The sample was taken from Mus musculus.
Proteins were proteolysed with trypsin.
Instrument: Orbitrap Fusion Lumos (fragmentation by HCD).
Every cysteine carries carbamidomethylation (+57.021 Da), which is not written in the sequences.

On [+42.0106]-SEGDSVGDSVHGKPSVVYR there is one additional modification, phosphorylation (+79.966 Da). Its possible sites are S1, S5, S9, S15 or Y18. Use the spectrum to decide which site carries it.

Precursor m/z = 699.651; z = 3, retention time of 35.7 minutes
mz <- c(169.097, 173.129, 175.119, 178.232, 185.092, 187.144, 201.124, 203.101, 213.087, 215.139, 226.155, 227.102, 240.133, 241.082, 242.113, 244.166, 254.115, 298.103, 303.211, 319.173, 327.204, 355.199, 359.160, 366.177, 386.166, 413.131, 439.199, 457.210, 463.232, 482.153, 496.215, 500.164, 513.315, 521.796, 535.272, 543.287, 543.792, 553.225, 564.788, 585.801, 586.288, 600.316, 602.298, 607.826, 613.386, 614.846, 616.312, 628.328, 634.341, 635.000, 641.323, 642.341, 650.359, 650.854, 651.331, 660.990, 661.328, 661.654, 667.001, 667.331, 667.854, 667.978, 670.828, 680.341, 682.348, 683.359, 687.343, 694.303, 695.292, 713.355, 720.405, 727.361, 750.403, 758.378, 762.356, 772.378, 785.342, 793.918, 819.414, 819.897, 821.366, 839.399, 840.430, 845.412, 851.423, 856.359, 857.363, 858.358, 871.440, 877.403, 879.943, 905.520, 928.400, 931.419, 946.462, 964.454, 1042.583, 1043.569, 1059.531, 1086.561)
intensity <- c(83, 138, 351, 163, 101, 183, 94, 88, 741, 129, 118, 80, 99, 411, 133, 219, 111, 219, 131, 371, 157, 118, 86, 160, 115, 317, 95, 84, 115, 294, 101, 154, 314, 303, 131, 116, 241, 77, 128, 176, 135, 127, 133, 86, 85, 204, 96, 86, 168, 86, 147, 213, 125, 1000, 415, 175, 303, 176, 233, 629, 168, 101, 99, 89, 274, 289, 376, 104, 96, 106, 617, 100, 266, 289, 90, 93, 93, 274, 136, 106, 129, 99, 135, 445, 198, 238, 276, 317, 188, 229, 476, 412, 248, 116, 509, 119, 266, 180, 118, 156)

The site is S1, that is, [+42.0106]-S[+79.9663]EGDSVGDSVHGKPSVVYR. The site that agrees with y15^2 at 793.918, y16^2 at 851.423 and y17^2 at 879.943 is S1 and not S5. There is a fit between y14^2 at 750.403, y15^2 at 793.918 and y17^2 at 879.943 and S1, and none between y14^2 at 750.403, y15^2 at 793.918 and y17^2 at 879.943 and S9. What is seen for y6 at 720.405, y17^2 at 879.943 and y8 at 905.520 fits S1 and does not fit S15.

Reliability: confident, 99%
Fragment annotation: y1 +R at 175.119, y6 at 720.405, y8 +GK at 905.520, y9 +H at 1042.583, y9^2 at 521.796, y11^2 +SV at 614.846, y14^2 +VGD at 750.403, y15^2 +S at 793.918, y16^2 +D at 851.423, y17^2 +G at 879.943, y17-NH3^2 at 871.440, b2-H3PO4 at 241.082, b3-H3PO4 at 298.103, b4-H3PO4 at 413.131, b5-H3PO4 at 500.164